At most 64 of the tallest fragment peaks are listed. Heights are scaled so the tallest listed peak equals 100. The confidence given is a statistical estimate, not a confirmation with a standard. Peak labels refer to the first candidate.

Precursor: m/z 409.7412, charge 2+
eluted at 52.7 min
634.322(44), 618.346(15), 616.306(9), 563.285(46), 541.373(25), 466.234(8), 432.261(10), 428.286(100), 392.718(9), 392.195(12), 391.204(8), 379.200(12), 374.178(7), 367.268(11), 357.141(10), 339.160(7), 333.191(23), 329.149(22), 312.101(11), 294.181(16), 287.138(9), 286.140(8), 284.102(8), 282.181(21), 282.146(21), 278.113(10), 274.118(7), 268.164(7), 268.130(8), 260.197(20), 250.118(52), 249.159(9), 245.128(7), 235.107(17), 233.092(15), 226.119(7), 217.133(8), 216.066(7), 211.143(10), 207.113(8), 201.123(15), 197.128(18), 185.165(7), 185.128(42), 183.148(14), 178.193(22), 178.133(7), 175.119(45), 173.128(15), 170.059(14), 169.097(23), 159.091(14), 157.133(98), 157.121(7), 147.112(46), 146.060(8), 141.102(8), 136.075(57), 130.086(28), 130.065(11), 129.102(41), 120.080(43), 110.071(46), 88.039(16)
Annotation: y1+ +K (147.112) | y2+ +L (260.197) | y4+ +PA (428.286) | y5+ +L (541.373) | b2+ +NY (278.113) | y1-H2O+ (129.102) | y1-NH3+ (130.086) | a2+ (250.118) | internal-LPA (282.181) | immonium Y (136.075)
Call: NYLPALK, 0.85; else something unlisted, 0.15
Chemical formula: C39H63N9O10
Calculated monoisotopic mass: 817.4698 Da
Precursor error: -2.4 ppm
Intensity explained: 31%
Bonds covered: 4 of 6
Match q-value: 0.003
From protein: Intermembrane lipid transfer protein VPS13A (VPS13A, Q96RL7)
Location: 2625-2631
Observed mass: 817.468 Da
Stretches of unproven order: N1-Y2, P4-A5

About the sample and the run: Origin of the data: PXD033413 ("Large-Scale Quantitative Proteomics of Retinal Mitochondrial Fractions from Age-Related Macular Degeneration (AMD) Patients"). The biological material was derived from Homo sapiens. Conditions of this sample: material: retinal pigment epithelium, organelle-enriched fraction; clinical group: no AMD (Minnesota Grading System stage 1). The digest was prepared with trypsin. Data acquired on Orbitrap Fusion Lumos.